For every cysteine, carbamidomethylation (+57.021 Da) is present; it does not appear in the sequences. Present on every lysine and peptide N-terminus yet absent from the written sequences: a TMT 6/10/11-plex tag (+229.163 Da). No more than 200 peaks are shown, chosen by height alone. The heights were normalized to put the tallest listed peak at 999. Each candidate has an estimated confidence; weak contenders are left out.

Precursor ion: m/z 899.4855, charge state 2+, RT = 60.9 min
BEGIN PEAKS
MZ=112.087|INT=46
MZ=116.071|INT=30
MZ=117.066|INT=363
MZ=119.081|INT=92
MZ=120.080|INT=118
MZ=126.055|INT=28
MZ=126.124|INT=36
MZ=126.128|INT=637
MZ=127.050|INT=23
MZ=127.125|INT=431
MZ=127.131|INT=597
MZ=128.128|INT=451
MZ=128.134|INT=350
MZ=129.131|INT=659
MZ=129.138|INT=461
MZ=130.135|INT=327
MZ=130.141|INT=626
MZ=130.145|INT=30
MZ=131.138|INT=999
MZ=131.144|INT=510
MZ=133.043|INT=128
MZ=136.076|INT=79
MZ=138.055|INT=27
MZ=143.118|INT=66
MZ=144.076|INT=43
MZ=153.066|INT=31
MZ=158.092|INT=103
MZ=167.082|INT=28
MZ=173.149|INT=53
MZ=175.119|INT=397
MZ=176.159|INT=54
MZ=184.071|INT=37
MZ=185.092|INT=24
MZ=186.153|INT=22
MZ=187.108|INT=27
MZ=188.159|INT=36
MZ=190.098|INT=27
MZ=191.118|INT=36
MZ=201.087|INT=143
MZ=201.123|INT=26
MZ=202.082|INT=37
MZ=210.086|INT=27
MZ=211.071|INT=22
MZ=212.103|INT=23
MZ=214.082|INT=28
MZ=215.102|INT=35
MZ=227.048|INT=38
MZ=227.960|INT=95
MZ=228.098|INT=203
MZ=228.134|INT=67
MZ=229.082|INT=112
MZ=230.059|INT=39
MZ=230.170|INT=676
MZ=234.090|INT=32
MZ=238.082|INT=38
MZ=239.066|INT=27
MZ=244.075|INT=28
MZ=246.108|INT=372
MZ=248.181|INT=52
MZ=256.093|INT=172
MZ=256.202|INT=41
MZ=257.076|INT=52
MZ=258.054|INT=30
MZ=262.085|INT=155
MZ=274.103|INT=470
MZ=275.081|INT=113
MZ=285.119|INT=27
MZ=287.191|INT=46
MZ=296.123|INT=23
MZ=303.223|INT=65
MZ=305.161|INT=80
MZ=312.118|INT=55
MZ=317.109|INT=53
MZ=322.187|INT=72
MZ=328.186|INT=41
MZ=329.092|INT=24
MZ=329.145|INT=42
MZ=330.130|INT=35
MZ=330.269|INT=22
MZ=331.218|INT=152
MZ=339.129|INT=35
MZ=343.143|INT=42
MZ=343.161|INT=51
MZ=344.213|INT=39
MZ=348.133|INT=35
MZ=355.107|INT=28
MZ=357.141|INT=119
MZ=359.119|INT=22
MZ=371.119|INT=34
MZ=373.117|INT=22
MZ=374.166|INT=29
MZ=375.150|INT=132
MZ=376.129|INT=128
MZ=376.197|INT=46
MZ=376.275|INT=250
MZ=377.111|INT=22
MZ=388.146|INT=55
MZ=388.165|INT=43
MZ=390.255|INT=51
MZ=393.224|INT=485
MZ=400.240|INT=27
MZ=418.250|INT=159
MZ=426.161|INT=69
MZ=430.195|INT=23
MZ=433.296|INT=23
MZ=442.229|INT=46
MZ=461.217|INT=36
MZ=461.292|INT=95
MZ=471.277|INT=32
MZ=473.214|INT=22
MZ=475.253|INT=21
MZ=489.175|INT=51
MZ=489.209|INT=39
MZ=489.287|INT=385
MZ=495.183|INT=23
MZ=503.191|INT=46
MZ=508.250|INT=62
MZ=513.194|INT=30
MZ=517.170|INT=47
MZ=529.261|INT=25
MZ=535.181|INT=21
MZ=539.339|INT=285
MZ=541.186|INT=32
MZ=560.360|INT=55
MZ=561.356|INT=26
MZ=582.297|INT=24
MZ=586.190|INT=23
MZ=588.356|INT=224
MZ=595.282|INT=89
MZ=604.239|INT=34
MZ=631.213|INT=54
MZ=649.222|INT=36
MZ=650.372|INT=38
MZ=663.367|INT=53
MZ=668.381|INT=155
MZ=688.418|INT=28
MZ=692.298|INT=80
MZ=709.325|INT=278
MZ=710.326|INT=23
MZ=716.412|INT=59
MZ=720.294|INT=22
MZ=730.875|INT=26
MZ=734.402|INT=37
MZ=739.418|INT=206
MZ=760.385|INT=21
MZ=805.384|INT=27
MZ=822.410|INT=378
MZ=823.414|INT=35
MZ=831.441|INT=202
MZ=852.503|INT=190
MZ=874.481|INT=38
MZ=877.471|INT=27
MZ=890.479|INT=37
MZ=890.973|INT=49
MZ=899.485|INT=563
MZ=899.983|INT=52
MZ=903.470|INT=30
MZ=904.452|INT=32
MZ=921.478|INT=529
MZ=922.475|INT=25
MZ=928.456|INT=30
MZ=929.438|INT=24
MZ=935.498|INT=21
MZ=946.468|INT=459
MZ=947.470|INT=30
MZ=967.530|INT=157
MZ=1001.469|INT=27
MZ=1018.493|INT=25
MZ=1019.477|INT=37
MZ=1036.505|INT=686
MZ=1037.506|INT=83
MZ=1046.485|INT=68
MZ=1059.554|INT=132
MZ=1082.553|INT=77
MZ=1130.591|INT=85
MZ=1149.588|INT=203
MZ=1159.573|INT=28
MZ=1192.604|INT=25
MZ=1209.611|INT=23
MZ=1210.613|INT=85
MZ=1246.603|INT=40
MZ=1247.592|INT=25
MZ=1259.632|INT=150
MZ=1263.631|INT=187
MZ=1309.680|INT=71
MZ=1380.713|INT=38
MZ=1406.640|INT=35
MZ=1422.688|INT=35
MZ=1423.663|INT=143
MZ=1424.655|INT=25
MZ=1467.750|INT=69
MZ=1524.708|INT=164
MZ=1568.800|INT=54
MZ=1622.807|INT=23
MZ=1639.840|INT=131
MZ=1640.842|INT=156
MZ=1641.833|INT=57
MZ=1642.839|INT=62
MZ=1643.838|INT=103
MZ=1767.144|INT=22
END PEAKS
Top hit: TSAVQDDIAEYK (prob. 99%)
Modifications: only the fixed ones
Theoretical neutral mass: 1796.9562 Da
Mass error: +0.1 ppm
Explained intensity: 51%
Backbone bonds with an ion: 11 of 11
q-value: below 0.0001
Observed mass: 1796.956 Da
Peak labels: reporter ion at 131.138; intact tag at 230.170; reporter ion at 129.131; reporter ion at 126.128; reporter ion at 130.141; reporter ion at 127.131; prec++ at 899.485; reporter ion at 131.144; reporter ion at 129.138; b7+ at 946.468; reporter ion at 128.128; reporter ion at 127.125; b3+ at 489.287; reporter ion at 128.134; reporter ion at 130.135; y2+ at 539.339; y1+ at 376.275; b4+ at 588.356; y4+ at 739.418; b6+ at 831.441; y5+ at 852.503; b2+ at 418.250; y6+ at 967.530; y3+ at 668.381; b1+ at 331.218; b10+ at 1259.632; b8+ at 1059.554; a3+ at 461.292; b9+ at 1130.591; y8+ at 1210.613; immonium Y at 136.076; y7+ at 1082.553; y9+ at 1309.680; y11+ at 1467.750; a1+ at 303.223; b5+ at 716.412; a4+ at 560.360; prec++ isotope at 899.983; int. VQD at 343.161; a2+ at 390.255; prec-NH3++ at 890.973; y10+ at 1380.713; y3-H2O+ at 650.372; prec-H2O++ at 890.479; reporter ion at 126.124; b11+ at 1422.688; b3-H2O+ at 471.277; b7-H2O+ at 928.456; reporter ion at 130.145; b7+ isotope at 947.470; a5+ at 688.418; b2-H2O+ at 400.240; y8-H2O+ at 1192.604; b7-NH3+ at 929.438; int. QDD at 359.119

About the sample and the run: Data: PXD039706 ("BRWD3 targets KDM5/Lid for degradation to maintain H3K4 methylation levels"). The material is from Drosophila melanogaster. Conditions of this sample: material: embryos; time: 18-24 h after egg laying; extract: anti-HA immunoprecipitation; mixed conditions: BRWD3-HA IP and Oregon-R control IP, 3 replicates each. Digestion: trypsin. MS/MS on Orbitrap Fusion, fragmentation by HCD.